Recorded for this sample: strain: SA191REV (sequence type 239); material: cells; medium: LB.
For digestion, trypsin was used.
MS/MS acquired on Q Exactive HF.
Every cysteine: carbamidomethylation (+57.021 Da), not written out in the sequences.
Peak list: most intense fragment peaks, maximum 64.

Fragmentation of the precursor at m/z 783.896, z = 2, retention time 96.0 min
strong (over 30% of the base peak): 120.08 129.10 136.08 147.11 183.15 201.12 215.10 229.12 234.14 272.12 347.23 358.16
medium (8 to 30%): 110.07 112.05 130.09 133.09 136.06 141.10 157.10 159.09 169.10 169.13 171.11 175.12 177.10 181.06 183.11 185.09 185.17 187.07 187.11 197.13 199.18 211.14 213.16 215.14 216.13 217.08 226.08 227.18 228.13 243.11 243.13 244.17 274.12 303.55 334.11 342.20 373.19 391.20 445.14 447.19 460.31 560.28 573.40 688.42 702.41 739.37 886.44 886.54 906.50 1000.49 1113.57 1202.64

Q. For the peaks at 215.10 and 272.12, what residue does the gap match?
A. Observed difference: 57.02. Matching residue: glycine (G). Residue mass: 57.02.

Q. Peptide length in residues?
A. It has 14 residues.

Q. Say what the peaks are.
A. 147.11 -> y1 +K, 234.14 -> y2 +S, 347.23 -> y3 +L, 460.31 -> y4 +L, 573.40 -> y5 +L, 688.42 -> y6 +D, 906.50 -> y8 +SM, 215.10 -> b2 +VD, 272.12 -> b3 +G, 129.10 -> y1-H2O, 130.09 -> y1-NH3, 216.13 -> y2-H2O, 187.11 -> a2, 334.11 -> int. SMD, 342.20 -> int. DLL, 447.19 -> int. SMDL, 120.08 -> imm. F

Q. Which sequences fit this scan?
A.
#1 VDGFNQSMDLLLSK 0.99

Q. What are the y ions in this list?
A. y1, y2, y3, y4, y5, y6 and y8.

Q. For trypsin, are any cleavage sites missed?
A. None were missed.

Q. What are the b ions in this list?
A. b2 and b3.

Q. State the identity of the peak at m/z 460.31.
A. What appears at m/z 460.31 is y4, namely the last 4 residues (LLSK), charge 1+.